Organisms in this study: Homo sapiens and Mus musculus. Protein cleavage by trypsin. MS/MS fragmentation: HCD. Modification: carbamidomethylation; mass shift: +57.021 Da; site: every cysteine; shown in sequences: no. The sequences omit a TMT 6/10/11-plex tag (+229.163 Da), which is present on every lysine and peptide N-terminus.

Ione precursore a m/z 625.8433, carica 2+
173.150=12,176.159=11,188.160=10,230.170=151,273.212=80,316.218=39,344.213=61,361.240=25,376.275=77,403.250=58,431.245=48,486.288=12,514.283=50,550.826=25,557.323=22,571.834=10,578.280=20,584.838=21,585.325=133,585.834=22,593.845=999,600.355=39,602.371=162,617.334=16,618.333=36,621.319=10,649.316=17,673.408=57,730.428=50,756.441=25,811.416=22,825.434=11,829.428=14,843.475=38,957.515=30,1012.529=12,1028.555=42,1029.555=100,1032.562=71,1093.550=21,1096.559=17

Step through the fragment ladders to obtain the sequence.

Precursor m/z 625.8433, charge 2+, neutral mass 1249.672 Da.

With water plus a proton (19.018) as the starting point, the y ladder from the C-terminus reads:
y1 376.275: +357.257 = K(+229.16)
y3 602.371: +226.096 = a gap that fits E + P (order open)
y4 673.408: +71.037 = A
Difference between MH+ and the last y ion: 577.27 = a stretch that the mass alone does not identify

b series read N-terminus first; origin at a proton (1.007):
b1 344.213: +343.206 = N with the terminal +229.16
b2 431.245: +87.032 = S
b3 578.280: +147.035 = M(+15.99)
b4 649.316: +71.036 = A
Going from the last b ion to the whole peptide (MH+ minus water): 583.35 = a stretch that the mass alone does not identify

Combined: NSM[+15.9949]A{226.096}K. These steps give only the mass of each gap.

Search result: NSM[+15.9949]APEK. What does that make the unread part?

PE weighs 226.095, for the gap of 226.096.
The whole peptide comes to 1249.674 Da, against 1249.672 measured.

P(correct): 99%
Fragment matches: [(593.845, "prec-64^2+"), (602.371, "y3"), (230.170, "tag ion"), (376.275, "y1"), (344.213, "b1"), (403.250, "a2"), (673.408, "y4"), (514.283, "b3-64"), (431.245, "b2"), (316.218, "a1"), (843.475, "y6-64"), (756.441, "y5-64"), (811.416, "b6-64"), (578.280, "b3"), (649.316, "b4"), (617.334, "prec-17^2+"), (621.319, "a4")]